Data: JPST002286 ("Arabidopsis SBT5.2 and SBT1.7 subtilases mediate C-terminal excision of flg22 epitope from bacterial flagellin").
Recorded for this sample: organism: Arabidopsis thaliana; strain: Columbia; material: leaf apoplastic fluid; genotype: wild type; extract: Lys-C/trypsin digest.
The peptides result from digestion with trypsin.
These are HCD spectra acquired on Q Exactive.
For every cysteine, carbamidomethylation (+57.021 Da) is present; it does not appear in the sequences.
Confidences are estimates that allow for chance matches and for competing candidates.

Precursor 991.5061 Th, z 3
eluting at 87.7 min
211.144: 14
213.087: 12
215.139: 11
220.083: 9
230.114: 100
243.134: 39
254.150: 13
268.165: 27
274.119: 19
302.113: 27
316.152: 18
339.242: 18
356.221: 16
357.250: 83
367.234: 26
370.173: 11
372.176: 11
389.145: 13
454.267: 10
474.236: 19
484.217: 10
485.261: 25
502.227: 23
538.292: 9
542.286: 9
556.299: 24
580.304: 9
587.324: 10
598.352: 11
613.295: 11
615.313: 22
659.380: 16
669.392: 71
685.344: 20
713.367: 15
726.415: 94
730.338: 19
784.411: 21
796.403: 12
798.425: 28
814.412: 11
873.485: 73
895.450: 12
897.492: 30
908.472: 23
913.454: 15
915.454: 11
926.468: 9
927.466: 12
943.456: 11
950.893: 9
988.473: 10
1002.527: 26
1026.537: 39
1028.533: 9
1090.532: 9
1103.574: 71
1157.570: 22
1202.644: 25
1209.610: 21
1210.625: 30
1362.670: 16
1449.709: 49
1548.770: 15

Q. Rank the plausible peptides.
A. LEIELAEVEMPGLVSCVTEFGPSQPLK, probability 99%

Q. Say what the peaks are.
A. internal-PL (211.14), a2+ (215.14), b2+ (243.13), internal-PGL (268.17), y3-H2O+ (339.24), b3+ (356.22), y3+ (357.25), internal-PGLV (367.23), internal-GPSQ (370.17), internal-EIE (372.18), internal-PGLVS (454.27), b4+ (485.26), b5+ (598.35), y7+ (726.42), b7+ (798.43), y8+ (873.49), b8+ (897.49), y17++ (908.47), y9+ (1002.53), b9+ (1026.54), y10+ (1103.57), b10+ (1157.57), y11+ (1202.64), y12+ (1362.67), y13+ (1449.71), y14+ (1548.77)

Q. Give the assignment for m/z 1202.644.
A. At m/z 1202.644 the ion is y11+, which denotes the last 11 residues (VTEFGPSQPLK), charge 1+.